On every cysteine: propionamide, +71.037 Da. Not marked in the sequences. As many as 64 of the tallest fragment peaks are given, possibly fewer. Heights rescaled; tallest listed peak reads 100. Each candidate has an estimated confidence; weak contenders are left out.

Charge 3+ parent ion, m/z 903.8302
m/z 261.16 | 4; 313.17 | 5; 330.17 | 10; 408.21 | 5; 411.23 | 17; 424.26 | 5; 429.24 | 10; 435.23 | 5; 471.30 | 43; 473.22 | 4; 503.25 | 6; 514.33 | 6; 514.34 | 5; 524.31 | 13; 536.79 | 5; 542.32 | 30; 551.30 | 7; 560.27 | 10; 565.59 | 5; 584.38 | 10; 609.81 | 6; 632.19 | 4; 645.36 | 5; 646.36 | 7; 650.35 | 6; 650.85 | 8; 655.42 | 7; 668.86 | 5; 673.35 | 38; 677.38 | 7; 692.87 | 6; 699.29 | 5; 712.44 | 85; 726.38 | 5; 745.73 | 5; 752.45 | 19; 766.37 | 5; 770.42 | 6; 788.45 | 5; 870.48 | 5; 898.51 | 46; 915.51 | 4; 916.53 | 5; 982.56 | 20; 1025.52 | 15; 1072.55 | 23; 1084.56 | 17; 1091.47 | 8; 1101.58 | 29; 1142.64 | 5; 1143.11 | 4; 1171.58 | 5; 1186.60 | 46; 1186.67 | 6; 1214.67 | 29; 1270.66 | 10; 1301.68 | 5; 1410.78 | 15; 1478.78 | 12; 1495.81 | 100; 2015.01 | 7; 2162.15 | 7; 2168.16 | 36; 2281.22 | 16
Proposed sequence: ESLVLPIYEGIPVLNCWGALPLGGK
How sure: very strong, 99%
Modified residues: only the fixed ones | Elemental formula: C127H201N29O34S | Calculated mass: 2708.4611 Da | Mass error: +2.8 ppm | Intensity explained: 77% | Bond coverage: 16 of 24 | From protein: Actin-related protein 10 (ACTR10, Q9NZ32) | Neutral mass: 2708.469 Da | Stretches of unproven order: E1-L3, P6-I7, E9-G10, P12-V13, P21-L22, G23-K25
Fragment assignments:
| m/z | ion |
|---|---|
| 261.16 | y3 |
| 330.17 | b3 |
| 411.23 | b4-H2O |
| 424.26 | int PVLN |
| 429.24 | b4 |
| 471.30 | y5 |
| 524.31 | b5-H2O |
| 536.79 | y10^2 |
| 542.32 | b5 |
| 560.27 | int PIYEG |
| 584.38 | y6 |
| 650.35 | y12^2 |
| 650.85 | y12^2 13C |
| 655.42 | y7 |
| 673.35 | int PIYEGI |
| 712.44 | y8 |
| 752.45 | b7 |
| 898.51 | y9 |
| 915.51 | b8 |
| 1072.55 | y10 |
| 1084.56 | y20^2 |
| 1101.58 | b10 |
| 1186.60 | y11 |
| 1186.67 | a11 |
| 1214.67 | b11 |
| 1410.78 | b13 |
| 1478.78 | y14-NH3 |
| 1495.81 | y14 |
| 2168.16 | y20 |
| 2281.22 | y21 |

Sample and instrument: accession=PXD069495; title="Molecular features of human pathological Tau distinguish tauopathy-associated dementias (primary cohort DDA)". Sampled organism(s): Homo sapiens. The sample: material: cerebral cortex; clinical group: chronic traumatic encephalopathy; extract: sarkosyl-insoluble fraction. Digestion protease: trypsin. Which instrument? timsTOF Pro.